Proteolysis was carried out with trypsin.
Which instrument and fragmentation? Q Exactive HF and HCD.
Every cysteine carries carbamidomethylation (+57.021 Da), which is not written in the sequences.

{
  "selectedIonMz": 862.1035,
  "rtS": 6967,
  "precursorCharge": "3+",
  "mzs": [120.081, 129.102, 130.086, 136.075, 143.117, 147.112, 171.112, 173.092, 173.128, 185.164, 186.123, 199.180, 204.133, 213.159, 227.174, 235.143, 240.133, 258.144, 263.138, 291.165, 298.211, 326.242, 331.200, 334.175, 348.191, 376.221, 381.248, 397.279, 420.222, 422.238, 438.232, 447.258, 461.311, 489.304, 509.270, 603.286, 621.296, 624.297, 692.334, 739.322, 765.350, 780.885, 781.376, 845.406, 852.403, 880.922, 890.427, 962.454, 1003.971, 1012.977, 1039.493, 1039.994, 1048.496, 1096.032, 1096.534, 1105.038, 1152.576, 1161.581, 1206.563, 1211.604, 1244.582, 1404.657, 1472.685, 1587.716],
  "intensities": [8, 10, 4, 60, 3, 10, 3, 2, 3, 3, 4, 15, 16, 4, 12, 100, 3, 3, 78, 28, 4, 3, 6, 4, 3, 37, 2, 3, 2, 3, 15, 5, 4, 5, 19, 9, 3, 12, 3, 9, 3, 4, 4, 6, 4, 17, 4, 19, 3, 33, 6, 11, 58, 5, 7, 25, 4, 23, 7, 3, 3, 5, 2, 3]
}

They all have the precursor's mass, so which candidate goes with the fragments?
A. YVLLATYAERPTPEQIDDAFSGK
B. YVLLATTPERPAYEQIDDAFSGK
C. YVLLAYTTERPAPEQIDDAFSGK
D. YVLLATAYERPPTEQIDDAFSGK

(A)

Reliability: almost certain, 99%
Fragment ions: 120.081 [imm(F)]; 129.102 [y1-H2O]; 130.086 [y1-NH3]; 136.075 [imm(Y)]; 147.112 [y1]; 173.092 [int AT]; 185.164 [int VL-CO]; 186.123 [y2-H2O]; 199.180 [int LL-CO]; 204.133 [y2]; 213.159 [int VL]; 227.174 [int LL]; 235.143 [a2]; 263.138 [b2]; 291.165 [y3]; 298.211 [int LLA]; 326.242 [int VLL]; 376.221 [b3]; 397.279 [int VLLA]; 420.222 [y4-H2O]; 438.232 [y4]; 461.311 [a4]; 489.304 [b4]; 509.270 [y5]; 624.297 [y6]; 739.322 [y7]; 780.885 [y14(2+)]; 845.406 [y15(2+)]; 852.403 [y8]; 880.922 [y16(2+)]; 962.454 [y17(2+)]; 1003.971 [y18-H2O(2+)]; 1012.977 [y18(2+)]; 1039.493 [y19-H2O(2+)]; 1039.994 [y19-H2O(2+) iso1]; 1048.496 [y19(2+)]; 1096.032 [y20-H2O(2+)]; 1096.534 [y20-NH3(2+)]; 1105.038 [y20(2+)]; 1152.576 [y21-H2O(2+)]; 1161.581 [y21(2+)]; 1206.563 [y11]; 1404.657 [y13]